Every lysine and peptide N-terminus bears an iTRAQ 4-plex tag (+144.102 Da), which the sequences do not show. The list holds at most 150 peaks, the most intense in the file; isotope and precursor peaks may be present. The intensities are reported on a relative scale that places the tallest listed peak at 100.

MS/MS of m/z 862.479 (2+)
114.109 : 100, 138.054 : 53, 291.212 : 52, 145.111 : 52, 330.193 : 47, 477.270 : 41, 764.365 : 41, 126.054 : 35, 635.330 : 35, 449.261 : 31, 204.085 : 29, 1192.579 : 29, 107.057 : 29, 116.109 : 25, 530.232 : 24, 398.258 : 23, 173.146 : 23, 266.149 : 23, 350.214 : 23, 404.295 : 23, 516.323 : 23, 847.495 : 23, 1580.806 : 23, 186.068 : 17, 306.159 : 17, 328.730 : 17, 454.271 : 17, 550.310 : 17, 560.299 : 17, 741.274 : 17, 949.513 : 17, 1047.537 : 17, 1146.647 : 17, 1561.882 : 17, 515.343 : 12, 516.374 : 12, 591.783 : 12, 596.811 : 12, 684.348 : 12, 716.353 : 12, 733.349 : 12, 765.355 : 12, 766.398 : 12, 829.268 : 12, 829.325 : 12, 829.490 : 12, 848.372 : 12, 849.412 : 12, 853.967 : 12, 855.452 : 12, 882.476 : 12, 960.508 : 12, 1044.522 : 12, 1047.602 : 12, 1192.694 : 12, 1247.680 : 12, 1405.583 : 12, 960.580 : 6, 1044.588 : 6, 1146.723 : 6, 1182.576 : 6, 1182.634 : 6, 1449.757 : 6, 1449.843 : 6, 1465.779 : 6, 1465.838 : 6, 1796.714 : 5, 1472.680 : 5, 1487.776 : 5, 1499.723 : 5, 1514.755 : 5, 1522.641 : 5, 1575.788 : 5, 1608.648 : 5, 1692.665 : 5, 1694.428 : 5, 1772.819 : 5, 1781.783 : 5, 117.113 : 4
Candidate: GGAFTGEISVEQIK - 99%
Modified residues: only the fixed ones | Molecular formula: C71[13C]6H126N18[15N]2O24 | Intensity explained: 43% | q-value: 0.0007 | Taxon: Corchorus olitorius | Measured neutral mass: 1722.943 Da | Residues the ladder does not order: G1-G2, S9-E11
Peak labels: reporter ion at 114.11 | y1 at 291.21 | whole tag at 145.11 | b3 at 330.19 | b4 at 477.27 | b7 at 764.37 | b6 at 635.33 | a4 at 449.26 | b11 at 1192.58 | reporter ion at 116.11 | y2 at 404.30 | y6 at 847.50 | b5-H2O at 560.30 | y9 at 1146.65 | y3-NH3 at 515.34 | y6-H2O at 829.49 | p-NH3 2+ at 853.97 | y10 at 1247.68 | y7 at 960.58 | y12 at 1465.78 | reporter ion at 117.11

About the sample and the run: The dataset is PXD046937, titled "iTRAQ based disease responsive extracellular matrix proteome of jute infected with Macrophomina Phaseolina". Sample source (organism): Corchorus olitorius. The study asks how the extracellular matrix (cell wall) proteome of jute seedlings changes over time after infection with the stem rot fungus Macrophomina phaseolina. An uninfected control and samples taken at 24, 48 and 96 hours post infection were labelled with iTRAQ 4-plex, pooled, split by SCX into eight fractions and analysed by LC-MS/MS, with four biological replicates described. Sample details: run type: fraction series; material: seedling extracellular matrix; extract: CaCl2-extracted cell wall proteins; itraq mix: uninfected control (114), Macrophomina phaseolina infected 24 h (115), 48 h (116), 96 h (117); fraction: SCX fraction 7. The enzyme used for digestion was trypsin. The instrument in this experiment was TripleTOF 6600.